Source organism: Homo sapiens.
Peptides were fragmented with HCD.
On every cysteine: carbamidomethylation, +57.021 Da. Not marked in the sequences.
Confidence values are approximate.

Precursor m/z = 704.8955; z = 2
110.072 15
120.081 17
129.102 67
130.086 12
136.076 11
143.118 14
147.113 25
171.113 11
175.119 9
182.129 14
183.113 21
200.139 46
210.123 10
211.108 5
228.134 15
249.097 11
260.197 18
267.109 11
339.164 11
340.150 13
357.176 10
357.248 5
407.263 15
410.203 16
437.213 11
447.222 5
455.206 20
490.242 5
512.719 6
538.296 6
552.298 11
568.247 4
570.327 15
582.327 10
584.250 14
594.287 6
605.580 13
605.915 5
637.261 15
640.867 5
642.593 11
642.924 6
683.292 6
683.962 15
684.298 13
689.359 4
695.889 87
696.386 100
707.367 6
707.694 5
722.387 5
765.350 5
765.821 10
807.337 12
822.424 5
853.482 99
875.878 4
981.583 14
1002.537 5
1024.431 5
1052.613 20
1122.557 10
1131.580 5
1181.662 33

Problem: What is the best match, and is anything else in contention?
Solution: QVEAKPSVYFIK (confident, 99%)

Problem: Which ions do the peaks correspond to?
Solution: imm(F) = 120.081 | y1-H2O = 129.102 | y1-NH3 = 130.086 | imm(Y) = 136.076 | y1 = 147.113 | a2 = 200.139 | b2-H2O = 210.123 | b2-NH3 = 211.108 | b2 = 228.134 | y2 = 260.197 | b3-H2O = 339.164 | b3-NH3 = 340.150 | b3 = 357.176 | y3 = 407.263 | b4-H2O = 410.203 | int PSVY = 447.222 | b5-H2O = 538.296 | y4 = 570.327 | y10-H2O 2+ = 582.327 | y11 2+ = 640.867 | precursor-H2O 2+ = 695.889 | precursor-NH3 2+ = 696.386 | b7-H2O = 722.387 | y7 = 853.482 | y8 = 981.583 | b9 = 1002.537 | y9 = 1052.613 | b10-H2O = 1131.580 | y10 = 1181.662